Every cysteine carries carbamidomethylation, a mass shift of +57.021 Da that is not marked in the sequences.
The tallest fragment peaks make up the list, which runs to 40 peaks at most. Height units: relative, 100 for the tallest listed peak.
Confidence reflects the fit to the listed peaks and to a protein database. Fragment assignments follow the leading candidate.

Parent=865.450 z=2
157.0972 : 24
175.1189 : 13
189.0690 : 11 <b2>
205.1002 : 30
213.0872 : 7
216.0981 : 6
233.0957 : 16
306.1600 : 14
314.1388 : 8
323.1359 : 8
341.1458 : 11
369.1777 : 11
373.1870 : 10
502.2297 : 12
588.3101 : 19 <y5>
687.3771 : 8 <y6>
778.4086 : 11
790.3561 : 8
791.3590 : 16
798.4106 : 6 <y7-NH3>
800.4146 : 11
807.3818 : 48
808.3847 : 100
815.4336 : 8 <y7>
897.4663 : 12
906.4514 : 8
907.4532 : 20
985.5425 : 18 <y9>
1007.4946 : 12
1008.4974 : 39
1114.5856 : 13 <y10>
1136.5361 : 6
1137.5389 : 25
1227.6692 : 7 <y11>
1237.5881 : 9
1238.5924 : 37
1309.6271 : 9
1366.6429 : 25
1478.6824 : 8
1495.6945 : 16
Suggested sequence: GMVSQLEGLQVNQAQK
Posterior probability: 90%
Other possibilities: none close
Mods: none
Chemical formula: C72H124N22O25S
Bond coverage: 7 of 15
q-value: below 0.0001
Apparently also in the isolation window: TMEGATETVPFQEMR (2+, m/z 863.89): 175.1189 y1 | 233.0957 b2 | 306.1600 y2 | 807.3818 y6 | 906.4514 y7 | 1007.4946 y8 | 1136.5361 y9 | 1237.5881 y10

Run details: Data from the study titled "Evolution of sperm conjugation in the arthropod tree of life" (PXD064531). Sample details: organism: Cuerna striata; material: spermatostyles (pooled from several males); extract: SDS-PAGE gel slice, in-gel tryptic digest; fraction: gel slice 2. Cleaved with trypsin. Mass spectrometer used: Orbitrap Fusion Lumos.